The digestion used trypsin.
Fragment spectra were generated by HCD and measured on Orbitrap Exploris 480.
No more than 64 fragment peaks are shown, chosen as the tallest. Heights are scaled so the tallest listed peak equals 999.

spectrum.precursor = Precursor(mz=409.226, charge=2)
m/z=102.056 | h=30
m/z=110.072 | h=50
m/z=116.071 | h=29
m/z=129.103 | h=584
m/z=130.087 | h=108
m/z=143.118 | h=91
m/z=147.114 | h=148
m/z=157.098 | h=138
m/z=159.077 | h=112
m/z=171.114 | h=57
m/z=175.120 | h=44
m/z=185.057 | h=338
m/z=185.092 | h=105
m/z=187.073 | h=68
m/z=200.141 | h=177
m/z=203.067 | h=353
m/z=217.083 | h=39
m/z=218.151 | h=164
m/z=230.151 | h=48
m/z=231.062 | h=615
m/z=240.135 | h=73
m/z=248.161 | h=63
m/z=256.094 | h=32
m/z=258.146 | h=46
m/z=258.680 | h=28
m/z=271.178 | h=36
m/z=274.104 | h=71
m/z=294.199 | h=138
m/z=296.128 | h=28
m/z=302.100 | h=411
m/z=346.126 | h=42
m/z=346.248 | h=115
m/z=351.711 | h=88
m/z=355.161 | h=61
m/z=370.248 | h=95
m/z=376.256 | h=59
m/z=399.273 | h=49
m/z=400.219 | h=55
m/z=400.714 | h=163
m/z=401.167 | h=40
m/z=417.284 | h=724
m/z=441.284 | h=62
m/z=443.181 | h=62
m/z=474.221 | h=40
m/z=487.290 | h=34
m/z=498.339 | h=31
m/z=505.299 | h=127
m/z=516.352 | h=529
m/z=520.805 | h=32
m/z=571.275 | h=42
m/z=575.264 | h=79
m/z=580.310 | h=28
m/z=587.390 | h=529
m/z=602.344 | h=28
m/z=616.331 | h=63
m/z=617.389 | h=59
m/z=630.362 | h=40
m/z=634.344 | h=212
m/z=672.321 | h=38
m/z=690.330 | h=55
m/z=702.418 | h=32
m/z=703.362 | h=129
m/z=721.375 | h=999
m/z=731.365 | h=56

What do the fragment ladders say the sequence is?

The neutral mass of the precursor (m/z 409.226, 2+) is 816.437 Da.

y ions, from the C-terminus, starting at water plus a proton (19.018):
y1 147.114: +128.096 = K
y2 218.151: +71.037 = A
y3 346.248: +128.097 = K
y4 417.284: +71.036 = A
y5 516.352: +99.068 = V
y6 587.390: +71.038 = A
y7 702.418: +115.028 = D
Last y ion to whole peptide (MH+): 115.03 = D

Stepping through the b ions from the N-terminus, beginning from a proton (1.007):
b2 231.062: +230.055 = tentatively D + D
b3 302.100: +71.038 = A
b4 401.167: +99.067 = V

This spectrum was matched to DDAVAKAK, which has a computed mass of 816.434 Da.

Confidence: secure
Assigned peaks: {"147.114": "y1", "218.151": "y2", "346.248": "y3", "417.284": "y4", "516.352": "y5", "258.680": "y5²⁺", "587.390": "y6", "294.199": "y6²⁺", "702.418": "y7", "351.711": "y7²⁺", "231.062": "b2", "302.100": "b3", "401.167": "b4", "129.103": "y1-H2O", "130.087": "y1-NH3", "200.141": "y2-H2O", "399.273": "y4-H2O", "203.067": "a2", "274.104": "a3", "400.219": "p-H2O²⁺", "400.714": "p-NH3²⁺", "143.118": "AV-CO internal", "159.077": "DA-CO internal", "171.114": "AV internal", "187.073": "DA internal", "271.178": "AKA internal", "370.248": "AVAK internal"}